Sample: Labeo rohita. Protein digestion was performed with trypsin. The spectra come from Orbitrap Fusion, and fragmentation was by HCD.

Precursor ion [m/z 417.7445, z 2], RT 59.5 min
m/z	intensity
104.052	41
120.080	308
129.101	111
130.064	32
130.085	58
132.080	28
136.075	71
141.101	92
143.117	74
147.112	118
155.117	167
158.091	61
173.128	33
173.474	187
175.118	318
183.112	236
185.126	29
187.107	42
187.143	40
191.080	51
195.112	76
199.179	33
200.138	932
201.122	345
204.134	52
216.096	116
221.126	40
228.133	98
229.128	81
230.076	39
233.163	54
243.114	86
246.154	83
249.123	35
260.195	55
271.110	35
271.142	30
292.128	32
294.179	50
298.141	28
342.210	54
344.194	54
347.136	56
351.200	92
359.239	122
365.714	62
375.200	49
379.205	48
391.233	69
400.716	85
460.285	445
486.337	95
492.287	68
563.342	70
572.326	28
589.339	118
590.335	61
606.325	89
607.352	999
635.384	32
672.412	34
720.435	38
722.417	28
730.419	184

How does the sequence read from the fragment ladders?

Precursor: m/z 417.7445; charge: 2+; neutral mass: 833.474 Da.

y ions in order from the C-terminus, measured from water plus a proton (19.018):
y1 175.118: +156.100 = R
y2 246.154: +71.036 = A
y3 359.239: +113.085 = L/I
y4 460.285: +101.046 = T
y5 607.352: +147.067 = F
y6 720.435: +113.083 = L/I
MH+ minus the last y ion: 114.05 = N

Start at 1.007 (a proton) and follow the b series from the N-terminus:
b2 228.133: +227.126 = a gap, perhaps A + R, or L/I + N, or Q + V
b3 375.200: +147.067 = F

NLFTLAR is the matched peptide, and its calculated mass is 833.476 Da. Note that the steps do not separate L from I.

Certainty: 98%
Fragment ions: 175.118: y1, 246.154: y2, 359.239: y3, 460.285: y4, 607.352: y5, 720.435: y6, 228.133: b2, 375.200: b3, 158.091: y1-NH3, 229.128: y2-NH3, 342.210: y3-NH3, 200.138: a2, 185.126: internal LA, 221.126: internal FT-CO, 249.123: internal FT, 120.080: immonium F